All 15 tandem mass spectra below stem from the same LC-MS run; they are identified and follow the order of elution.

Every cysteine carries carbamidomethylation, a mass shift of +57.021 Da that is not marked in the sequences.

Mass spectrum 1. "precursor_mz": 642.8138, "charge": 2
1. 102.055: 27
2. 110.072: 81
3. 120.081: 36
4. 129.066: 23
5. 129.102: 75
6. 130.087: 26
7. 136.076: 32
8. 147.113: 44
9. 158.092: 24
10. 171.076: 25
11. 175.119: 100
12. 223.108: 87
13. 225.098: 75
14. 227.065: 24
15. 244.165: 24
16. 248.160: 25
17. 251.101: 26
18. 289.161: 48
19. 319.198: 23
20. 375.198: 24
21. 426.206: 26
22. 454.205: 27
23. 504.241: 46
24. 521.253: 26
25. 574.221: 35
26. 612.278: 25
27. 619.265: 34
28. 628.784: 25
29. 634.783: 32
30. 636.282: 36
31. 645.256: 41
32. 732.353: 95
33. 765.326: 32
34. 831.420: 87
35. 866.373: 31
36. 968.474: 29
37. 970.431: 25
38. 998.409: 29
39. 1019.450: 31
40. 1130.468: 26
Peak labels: y1 +R (175.119); y3 +AE (375.198); y4 +E (504.241); y5 +D (619.265); y6 +L (732.353); y7 +V (831.420); y8 +H (968.474); b2 +GA (129.066); b5 +STH (454.205); y1-NH3 (158.092); a5 (426.206); imm. E (102.055); imm. H (110.072)
Top candidate: GASTHVLDEAER
ID confidence: 99%
Modified residues: none
Formula: C52H85N17O21
Error: +1.9 ppm
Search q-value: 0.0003
Probable co-eluting peptide: SHSDFAEDTATEDSDATK, 3+, precursor 642.93. Ions: y1 (147.113); b2 (225.098); y2 (248.160); y3 (319.198); y5 (521.253); b5 (574.221); y6 (636.282); y7 (765.326); y8 (866.373)

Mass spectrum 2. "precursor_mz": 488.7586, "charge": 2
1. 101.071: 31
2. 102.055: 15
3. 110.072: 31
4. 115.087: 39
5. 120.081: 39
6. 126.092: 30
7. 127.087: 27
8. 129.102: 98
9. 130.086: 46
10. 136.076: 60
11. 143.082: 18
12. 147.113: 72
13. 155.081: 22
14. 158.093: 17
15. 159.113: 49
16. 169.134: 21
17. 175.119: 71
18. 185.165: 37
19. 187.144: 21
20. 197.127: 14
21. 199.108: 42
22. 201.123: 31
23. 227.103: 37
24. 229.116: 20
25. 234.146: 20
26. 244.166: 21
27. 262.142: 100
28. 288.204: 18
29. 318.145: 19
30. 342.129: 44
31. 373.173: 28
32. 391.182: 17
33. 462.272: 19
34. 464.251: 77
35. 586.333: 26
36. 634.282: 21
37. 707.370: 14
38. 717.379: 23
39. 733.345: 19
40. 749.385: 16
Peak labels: y1 +K (147.113); y4 +PGY (464.251); b2 +AA (143.082); y1-H2O (129.102); y1-NH3 (130.086); a2 (115.087); PGY internal (318.145); imm. Q (101.071); imm. E (102.055); imm. Y (136.076)
Top candidate: AAQELPGYK
ID confidence: 90%
Modified residues: none
Formula: C44H69N11O14
Error: +0.1 ppm
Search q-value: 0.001

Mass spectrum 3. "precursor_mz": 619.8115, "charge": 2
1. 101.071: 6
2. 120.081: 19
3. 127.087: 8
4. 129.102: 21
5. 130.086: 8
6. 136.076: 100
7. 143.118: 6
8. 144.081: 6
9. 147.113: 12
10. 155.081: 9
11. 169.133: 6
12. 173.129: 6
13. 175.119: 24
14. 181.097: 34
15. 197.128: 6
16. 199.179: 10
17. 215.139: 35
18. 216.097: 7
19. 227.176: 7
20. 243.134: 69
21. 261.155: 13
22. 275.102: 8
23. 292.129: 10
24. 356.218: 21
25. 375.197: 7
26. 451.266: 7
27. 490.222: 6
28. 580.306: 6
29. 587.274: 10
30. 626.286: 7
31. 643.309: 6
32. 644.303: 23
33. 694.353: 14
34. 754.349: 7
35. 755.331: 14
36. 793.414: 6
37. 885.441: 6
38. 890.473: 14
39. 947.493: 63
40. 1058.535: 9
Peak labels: y1 +R (175.119); y3 +YI (451.266); y4 +E (580.306); y5 +N (694.353); y6 +V (793.414); y7 +P (890.473); y8 +G (947.493); b2 +YQ (292.129); b2-NH3 (275.102); imm. Q (101.071); imm. Y (136.076)
Top candidate: YQGPVNEYIR
ID confidence: 99%
Modified residues: none
Formula: C56H83N15O17
Error: -0.6 ppm
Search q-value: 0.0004

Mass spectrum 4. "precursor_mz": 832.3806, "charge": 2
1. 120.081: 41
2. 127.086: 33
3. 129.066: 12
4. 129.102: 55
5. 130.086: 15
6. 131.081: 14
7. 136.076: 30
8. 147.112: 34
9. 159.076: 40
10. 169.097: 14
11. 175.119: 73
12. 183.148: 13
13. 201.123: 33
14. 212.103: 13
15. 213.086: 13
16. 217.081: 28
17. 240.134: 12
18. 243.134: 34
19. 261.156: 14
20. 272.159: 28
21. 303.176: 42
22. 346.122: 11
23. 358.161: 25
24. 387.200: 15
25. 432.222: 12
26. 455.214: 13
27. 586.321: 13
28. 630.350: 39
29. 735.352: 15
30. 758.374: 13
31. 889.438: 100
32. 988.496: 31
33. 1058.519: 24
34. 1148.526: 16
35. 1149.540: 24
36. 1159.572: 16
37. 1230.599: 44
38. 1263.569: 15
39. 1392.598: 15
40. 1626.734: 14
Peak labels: y1 +R (175.119); y2 +Q (303.176); y3 +E (432.222); y5 +VV (630.350); y8 +GSD (889.438); y9 +V (988.496); y10 +C (1148.526); y11 +D (1263.569); y12 +E (1392.598); b2 +SA (159.076); b3 +L (272.159); a2 (131.081); LE internal (243.134); LED internal (358.161)
Top candidate: SALEDCVGSDVVEQR
ID confidence: 99%
Modified residues: only the fixed ones
Formula: C66H110N20O28S
Error: -3.2 ppm
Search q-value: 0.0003

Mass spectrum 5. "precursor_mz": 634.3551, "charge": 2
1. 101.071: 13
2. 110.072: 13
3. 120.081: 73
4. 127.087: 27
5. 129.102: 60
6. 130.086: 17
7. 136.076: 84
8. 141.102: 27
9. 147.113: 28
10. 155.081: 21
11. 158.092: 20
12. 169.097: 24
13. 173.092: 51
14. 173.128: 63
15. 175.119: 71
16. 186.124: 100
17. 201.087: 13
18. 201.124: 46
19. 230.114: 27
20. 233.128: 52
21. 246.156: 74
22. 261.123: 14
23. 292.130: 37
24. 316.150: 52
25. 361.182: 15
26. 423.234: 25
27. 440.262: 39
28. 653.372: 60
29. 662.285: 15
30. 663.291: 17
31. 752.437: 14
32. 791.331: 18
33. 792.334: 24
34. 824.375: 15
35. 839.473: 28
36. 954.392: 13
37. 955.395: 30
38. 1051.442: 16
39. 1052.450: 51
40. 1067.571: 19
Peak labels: y1 +R (175.119); y2 +A (246.156); y4 +PP (440.262); y7 +GGV (653.372); y8 +V (752.437); y9 +S (839.473); b2 +TV (201.124); b3 +D (316.150); y1-NH3 (158.092); y4-NH3 (423.234); a2 (173.128)
Top candidate: TVDLSVGGVPPAR
ID confidence: 99%
Modified residues: none
Formula: C55H94N16O18
Error: +1.9 ppm
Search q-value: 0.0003

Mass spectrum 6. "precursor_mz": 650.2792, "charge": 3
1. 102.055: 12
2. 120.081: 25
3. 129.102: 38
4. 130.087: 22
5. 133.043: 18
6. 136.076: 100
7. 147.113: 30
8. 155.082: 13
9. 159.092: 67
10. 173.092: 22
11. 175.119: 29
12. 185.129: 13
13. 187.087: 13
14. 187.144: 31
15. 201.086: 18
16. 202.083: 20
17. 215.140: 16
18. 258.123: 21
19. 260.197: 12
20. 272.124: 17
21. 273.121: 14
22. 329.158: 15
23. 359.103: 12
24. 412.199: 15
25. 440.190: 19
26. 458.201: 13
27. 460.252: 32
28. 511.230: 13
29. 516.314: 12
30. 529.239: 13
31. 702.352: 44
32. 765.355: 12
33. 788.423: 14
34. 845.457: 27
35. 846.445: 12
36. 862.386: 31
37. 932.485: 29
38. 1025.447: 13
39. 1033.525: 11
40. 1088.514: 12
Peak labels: y1 +R (175.119); y4 +PST (460.252); y7 +GAN (702.352); y8 +C (862.386); y9 +Y (1025.447); b3-H2O (359.103); a1 (102.055); imm. C(cam) (133.043); imm. Y (136.076)
Top candidate: ESCYVADVYCGANPSTR
ID confidence: 90%
Modified residues: only the fixed ones
Formula: C80H121N23O30S2
Error: +3.4 ppm
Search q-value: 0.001

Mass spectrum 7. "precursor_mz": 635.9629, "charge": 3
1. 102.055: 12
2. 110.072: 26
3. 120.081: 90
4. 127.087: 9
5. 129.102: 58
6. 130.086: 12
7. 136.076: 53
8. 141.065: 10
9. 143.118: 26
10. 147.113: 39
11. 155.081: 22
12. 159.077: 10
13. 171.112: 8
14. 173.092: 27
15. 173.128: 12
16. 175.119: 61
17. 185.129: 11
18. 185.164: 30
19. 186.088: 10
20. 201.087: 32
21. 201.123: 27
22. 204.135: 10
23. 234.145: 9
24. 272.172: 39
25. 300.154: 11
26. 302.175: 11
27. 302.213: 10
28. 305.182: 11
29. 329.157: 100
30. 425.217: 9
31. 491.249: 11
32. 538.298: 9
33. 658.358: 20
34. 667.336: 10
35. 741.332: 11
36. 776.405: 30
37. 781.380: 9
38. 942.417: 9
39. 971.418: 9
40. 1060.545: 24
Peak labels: y1 +K (147.113); y2 +S (234.145); y3 +A (305.182); y5 +GE (491.249); y7 +SY (741.332); y9 +NS (942.417); b2 +EA (201.087); b3 +V (300.154); y1-H2O (129.102); y1-NH3 (130.086); a1 (102.055); a2 (173.092); imm. F (120.081); imm. Y (136.076)
Top candidate: EAVLSTDTFNSSYGEASK
ID confidence: 90%
Modified residues: none
Formula: C81H124N20O33
Error: +1.5 ppm
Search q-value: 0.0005

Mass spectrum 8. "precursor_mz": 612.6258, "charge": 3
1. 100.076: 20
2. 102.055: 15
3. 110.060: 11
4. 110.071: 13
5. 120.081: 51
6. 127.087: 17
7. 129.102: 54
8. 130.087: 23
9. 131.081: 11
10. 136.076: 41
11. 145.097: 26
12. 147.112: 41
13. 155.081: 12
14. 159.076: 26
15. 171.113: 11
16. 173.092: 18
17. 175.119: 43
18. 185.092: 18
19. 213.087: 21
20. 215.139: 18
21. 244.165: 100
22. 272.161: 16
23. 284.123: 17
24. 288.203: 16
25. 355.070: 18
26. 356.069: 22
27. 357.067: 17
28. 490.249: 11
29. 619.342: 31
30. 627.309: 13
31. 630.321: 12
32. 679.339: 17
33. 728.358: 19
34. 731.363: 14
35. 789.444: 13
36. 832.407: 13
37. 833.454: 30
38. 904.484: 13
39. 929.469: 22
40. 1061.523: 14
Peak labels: y1 +K (147.112); y4 +DVE (490.249); y5 +H (627.309); y6 +T (728.358); y9 +SFV (1061.523); b2 +AT (173.092); y1-H2O (129.102); y1-NH3 (130.087); b2-H2O (155.081); a2 (145.097); imm. E (102.055); imm. H (110.071); imm. F (120.081)
Top candidate: ATGTEDSLSFVTHDVEK
ID confidence: 90%
Modified residues: none
Formula: C78H122N20O31
Error: -1.6 ppm
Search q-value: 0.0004

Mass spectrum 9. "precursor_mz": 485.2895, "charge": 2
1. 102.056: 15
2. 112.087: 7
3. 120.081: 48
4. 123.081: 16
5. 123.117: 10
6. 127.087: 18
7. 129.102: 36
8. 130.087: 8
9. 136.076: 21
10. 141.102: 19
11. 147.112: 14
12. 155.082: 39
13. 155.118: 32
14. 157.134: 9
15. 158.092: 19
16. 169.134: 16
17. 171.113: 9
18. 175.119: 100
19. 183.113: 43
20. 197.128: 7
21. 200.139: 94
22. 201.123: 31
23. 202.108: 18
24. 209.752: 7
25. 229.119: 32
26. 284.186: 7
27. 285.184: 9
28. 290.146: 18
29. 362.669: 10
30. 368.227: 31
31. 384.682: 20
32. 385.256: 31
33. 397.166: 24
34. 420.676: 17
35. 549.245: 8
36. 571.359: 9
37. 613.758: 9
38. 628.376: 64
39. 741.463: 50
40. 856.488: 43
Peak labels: y1 +R (175.119); y3 +PI (385.256); y5 +SV (571.359); y6 +G (628.376); y7 +L (741.463); y8 +D (856.488); b2 +ID (229.119); y1-NH3 (158.092); y3-NH3 (368.227); a2 (201.123); VP-CO internal (169.134); LG internal (171.113); VP internal (197.128); imm. R-NH3 (112.087)
Top candidate: IDLGSVPIR
ID confidence: 99%
Modified residues: none
Formula: C43H76N12O13
Error: -1.1 ppm
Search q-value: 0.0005

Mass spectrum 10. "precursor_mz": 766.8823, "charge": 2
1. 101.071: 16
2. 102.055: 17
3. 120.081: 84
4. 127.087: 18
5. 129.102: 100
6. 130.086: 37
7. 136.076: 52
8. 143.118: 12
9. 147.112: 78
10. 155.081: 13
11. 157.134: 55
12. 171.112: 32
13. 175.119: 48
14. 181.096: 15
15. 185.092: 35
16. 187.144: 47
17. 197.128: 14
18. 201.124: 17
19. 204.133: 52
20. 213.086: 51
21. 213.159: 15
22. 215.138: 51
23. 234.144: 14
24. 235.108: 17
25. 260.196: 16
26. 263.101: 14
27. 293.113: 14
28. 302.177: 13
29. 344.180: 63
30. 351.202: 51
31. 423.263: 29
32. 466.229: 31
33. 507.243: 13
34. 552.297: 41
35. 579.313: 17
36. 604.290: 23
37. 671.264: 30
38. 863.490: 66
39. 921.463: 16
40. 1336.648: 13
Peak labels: y1 +K (147.112); y2 +G (204.133); y3 +F (351.202); y4 +D (466.229); y5 +L (579.313); y8 +QDV (921.463); y1-H2O (129.102); y1-NH3 (130.086); a2 (157.134); PDSQQD internal (671.264); imm. Q (101.071); imm. F (120.081)
Top candidate: AIPDSQQDVLDFGK
ID confidence: 90%
Modified residues: none
Formula: C67H105N17O24
Error: -1.2 ppm
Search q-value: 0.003

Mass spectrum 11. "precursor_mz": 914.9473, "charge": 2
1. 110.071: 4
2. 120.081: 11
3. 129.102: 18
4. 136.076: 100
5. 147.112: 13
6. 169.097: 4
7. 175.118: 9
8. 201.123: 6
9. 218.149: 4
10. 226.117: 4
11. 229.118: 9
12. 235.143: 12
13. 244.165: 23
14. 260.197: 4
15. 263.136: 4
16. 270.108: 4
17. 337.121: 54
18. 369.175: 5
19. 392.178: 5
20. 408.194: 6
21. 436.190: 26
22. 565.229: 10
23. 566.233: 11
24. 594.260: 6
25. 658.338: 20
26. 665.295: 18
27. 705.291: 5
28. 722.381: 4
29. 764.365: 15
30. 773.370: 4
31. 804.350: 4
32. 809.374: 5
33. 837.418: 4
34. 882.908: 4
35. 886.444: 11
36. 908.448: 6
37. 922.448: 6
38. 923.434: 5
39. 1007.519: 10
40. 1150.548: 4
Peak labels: y1 +K (147.112); y2 +P (244.165); y7 (722.381); y8 +D (837.418); y9 +A (908.448); y10 +V (1007.519); b2 +[Acetyl]-MY (337.121); b3 +V (436.190); b4 +E (565.229); y1-H2O (129.102); b6-H2O (705.291); b7-H2O (804.350); a3 (408.194); TV internal (201.123); VE internal (229.118); YV-CO internal (235.143); YV internal (263.136); YVE internal (392.178); imm. H (110.071); imm. Y (136.076)
Top candidate: [Acetyl]-MYVEGTVVADGNHAVPK
ID confidence: 99%
Modified residues: acetylation on the N-terminus
Formula: C80H125N21O26S
Error: -1.4 ppm
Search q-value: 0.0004

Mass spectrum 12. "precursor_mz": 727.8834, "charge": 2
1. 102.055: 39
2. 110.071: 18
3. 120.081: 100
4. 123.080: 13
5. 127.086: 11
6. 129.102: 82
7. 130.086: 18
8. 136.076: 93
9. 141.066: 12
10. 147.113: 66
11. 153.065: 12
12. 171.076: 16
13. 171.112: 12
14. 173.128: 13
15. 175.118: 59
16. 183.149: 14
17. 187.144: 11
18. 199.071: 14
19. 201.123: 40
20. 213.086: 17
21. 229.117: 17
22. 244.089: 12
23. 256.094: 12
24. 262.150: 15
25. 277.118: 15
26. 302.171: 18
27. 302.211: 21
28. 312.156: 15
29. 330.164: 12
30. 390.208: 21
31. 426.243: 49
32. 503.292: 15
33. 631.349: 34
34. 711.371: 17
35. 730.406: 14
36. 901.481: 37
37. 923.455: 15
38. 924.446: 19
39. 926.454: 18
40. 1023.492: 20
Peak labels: y1 +R (175.118); y2 +S (262.150); y3 +Q (390.208); y4 +L (503.292); y5 +Q (631.349); y8 +GNV (901.481)
Top candidate: [Gln->pyro-Glu]-QILDTGNVQLQSR
ID confidence: 99%
Modified residues: cyclisation to pyroglutamate on the N-terminus
Formula: C61H103N19O22
Error: -0.2 ppm
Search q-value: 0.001

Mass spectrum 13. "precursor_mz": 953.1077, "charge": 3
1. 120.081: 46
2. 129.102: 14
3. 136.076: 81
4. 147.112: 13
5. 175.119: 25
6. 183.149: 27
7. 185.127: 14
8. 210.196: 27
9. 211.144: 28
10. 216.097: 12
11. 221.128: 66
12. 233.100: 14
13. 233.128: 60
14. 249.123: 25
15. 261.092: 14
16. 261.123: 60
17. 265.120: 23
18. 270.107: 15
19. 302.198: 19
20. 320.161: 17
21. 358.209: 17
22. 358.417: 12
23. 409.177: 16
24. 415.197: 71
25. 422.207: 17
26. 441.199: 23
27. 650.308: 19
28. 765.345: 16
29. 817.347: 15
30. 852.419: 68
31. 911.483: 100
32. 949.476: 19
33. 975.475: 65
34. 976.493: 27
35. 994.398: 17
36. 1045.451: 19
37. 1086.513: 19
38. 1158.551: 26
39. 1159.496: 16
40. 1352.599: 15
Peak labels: y1 +K (147.112); y3 +M[Oxidation]Q (422.207); y5 +DL (650.308); y6 +D (765.345); y8 +PL (975.475); b8 (817.347); b10 +VE (1045.451); b11 +L (1158.551); y1-H2O (129.102); y3-CH4SO (358.209); y8-CH4SO (911.483); y9-H2O (1086.513); b9-CH4SO (852.419); PLDD internal (441.199); imm. Y (136.076)
Top candidate: IGNAQDAM[Oxidation]VELPYATYEPLDDLM[Oxidation]QK
ID confidence: 90%
Modified residues: oxidation on M8 and oxidation on M23
Formula: C124H193N29O44S2
Error: -6.5 ppm
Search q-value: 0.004

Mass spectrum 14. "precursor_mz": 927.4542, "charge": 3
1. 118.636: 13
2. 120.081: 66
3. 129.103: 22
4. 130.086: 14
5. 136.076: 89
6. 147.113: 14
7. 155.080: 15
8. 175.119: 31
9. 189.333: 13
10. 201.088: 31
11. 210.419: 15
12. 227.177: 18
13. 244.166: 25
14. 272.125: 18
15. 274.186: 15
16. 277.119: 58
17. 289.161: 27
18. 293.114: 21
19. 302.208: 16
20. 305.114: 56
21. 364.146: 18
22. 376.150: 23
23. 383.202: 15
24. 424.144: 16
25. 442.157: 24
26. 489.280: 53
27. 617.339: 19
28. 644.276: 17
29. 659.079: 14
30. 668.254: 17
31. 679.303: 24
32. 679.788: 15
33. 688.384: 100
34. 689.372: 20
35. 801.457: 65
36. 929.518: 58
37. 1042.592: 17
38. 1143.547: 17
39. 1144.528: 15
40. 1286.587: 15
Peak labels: y1 +R (175.119); y2 +V (274.186); y4 +SQ (489.280); y5 +Q (617.339); y6 +A (688.384); y7 +L (801.457); y8 +Q (929.518); y9 +L (1042.592); b2 +IL (227.177); EA internal (201.088); YE internal (293.114); imm. Y (136.076)
Top candidate: ILAQEADM[Oxidation]DEATAYEALQLAQSQVR
ID confidence: 90%
Modified residues: oxidation on M8
Formula: C117H190N32O44S
Error: +2.6 ppm
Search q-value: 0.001

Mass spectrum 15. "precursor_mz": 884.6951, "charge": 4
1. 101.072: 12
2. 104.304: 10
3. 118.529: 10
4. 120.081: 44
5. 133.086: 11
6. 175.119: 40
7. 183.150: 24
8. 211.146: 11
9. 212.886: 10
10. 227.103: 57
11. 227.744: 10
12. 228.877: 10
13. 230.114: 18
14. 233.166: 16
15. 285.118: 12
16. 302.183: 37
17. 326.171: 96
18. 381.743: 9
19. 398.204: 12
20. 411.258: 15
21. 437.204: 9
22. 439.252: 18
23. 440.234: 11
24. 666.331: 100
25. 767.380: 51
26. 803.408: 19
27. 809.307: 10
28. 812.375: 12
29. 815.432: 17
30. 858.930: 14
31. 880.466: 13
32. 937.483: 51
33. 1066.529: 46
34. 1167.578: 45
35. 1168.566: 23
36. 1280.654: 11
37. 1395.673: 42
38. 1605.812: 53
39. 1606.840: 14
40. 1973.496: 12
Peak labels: y1 +R (175.119); y4 +GAH (440.234); y6 +PE (666.331); y7 +T (767.380); y8 +L (880.466); y9 +G (937.483); y10 +E (1066.529); y11 +T (1167.578); y12 +I (1280.654); y13 +D (1395.673); y15 +PI (1605.812); y15++ (803.408); y16-NH3++ (858.930); b4-H2O (285.118); b5-H2O (398.204); b9-H2O (812.375); PI-CO internal (183.150); PI internal (211.146); PE internal (227.103); TQ internal (230.114); PEV internal (326.171); PEVI internal (439.252); imm. Q (101.072); imm. F (120.081)
Top candidate: GGTSIEDVAATNPEVIFTQPIDITEGLTPEGAHR
ID confidence: 90%
Modified residues: none
Formula: C153H243N41O55
Error: +1.0 ppm
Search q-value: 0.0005

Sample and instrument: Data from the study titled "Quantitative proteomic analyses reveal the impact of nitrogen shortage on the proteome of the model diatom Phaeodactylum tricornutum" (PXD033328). Organism(s): Phaeodactylum tricornutum. Conditions of this sample: strain: Pt1 CCMP2561; material: cells; time: 7 days. The digestion used trypsin. Instrument: Q Exactive HF; fragmentation: HCD.